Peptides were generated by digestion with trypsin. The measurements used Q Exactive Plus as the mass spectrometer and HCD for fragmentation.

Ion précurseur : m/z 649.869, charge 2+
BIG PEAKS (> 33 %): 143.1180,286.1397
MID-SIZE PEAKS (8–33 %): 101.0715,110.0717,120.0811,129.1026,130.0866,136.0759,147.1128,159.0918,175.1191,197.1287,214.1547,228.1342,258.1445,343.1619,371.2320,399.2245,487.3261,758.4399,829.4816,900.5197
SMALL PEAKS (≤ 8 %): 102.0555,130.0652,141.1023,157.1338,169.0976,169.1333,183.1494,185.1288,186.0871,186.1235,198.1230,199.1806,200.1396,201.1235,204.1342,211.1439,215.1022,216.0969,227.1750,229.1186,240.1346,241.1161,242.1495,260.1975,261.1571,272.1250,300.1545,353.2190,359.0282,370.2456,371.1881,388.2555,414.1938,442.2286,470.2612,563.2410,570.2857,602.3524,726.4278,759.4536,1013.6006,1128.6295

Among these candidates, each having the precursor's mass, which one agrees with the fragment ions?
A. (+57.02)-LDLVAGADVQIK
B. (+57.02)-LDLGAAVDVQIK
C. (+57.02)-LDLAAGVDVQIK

Selected: C, (+57.02)-LDLAAGVDVQIK. b and y ions with a match: 10 for A, 10 for B and 13 for C.

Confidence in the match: fairly high, 85%
Assigned peaks: 147.1128 is y1 | 260.1975 is y2 | 388.2555 is y3 | 487.3261 is y4 | 602.3524 is y5 | 758.4399 is y7 | 829.4816 is y8 | 900.5197 is y9 | 1013.6006 is y10 | 1128.6295 is y11 | 286.1397 is b2 | 399.2245 is b3 | 470.2612 is b4 | 129.1026 is y1-H2O | 130.0866 is y1-NH3 | 370.2456 is y3-H2O | 143.1180 is a1 | 258.1445 is a2 | 371.2320 is a3 | 157.1338 is int. LA-CO | 185.1288 is int. LA | 200.1396 is int. VQ-CO | 201.1235 is int. DL-CO | 214.1547 is int. QI-CO | 215.1022 is int. VD | 228.1342 is int. VQ | 229.1186 is int. DL | 242.1495 is int. QI | 272.1250 is int. GVD | 300.1545 is int. DLA | 343.1619 is int. DVQ | 442.2286 is int. VDVQ | 101.0715 is Imm-Q